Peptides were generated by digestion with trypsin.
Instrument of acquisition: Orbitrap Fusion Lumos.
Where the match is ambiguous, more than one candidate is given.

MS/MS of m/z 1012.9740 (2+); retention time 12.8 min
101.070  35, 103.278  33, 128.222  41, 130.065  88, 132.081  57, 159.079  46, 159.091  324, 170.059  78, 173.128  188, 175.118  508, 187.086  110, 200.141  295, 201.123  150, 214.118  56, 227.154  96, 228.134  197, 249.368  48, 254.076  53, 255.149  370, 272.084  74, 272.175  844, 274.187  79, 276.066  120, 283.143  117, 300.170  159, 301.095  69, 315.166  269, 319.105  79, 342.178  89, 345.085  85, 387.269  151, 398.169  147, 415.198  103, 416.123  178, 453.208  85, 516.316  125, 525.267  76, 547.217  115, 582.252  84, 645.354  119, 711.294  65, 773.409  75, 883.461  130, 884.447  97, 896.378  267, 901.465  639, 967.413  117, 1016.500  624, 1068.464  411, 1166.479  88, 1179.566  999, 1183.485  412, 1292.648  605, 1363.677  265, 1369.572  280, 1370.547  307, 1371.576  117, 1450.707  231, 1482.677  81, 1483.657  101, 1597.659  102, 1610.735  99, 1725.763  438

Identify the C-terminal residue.
It is arginine (R).

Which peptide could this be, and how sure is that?
WIDC(cam)SALYDQQEELVR 0.99

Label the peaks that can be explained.
101.070 imm(Q), 159.091 imm(W), 175.118 y1, 272.175 a2, 274.187 y2, 276.066 internal-DC(cam), 300.170 b2, 301.095 internal-C(cam)SA-18, 319.105 internal-C(cam)SA, 387.269 y3, 415.198 b3, 516.316 y4, 645.354 y5, 773.409 y6, 883.461 y7-18, 884.447 y7-17, 901.465 y7, 1016.500 y8, 1179.566 y9, 1292.648 y10, 1363.677 y11, 1450.707 y12, 1610.735 y13, 1725.763 y14

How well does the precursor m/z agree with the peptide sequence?
Theoretical m/z = 1012.9727, thus error = +1.2 ppm.

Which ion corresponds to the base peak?
m/z 1179.566 is assigned as y9, that is, the last 9 residues (YDQQEELVR), charge 1+.

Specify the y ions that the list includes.
y1, y2, y3, y4, y5, y6, y7, y8, y9, y10, y11, y12, y13 and y14.

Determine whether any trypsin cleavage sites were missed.
Zero.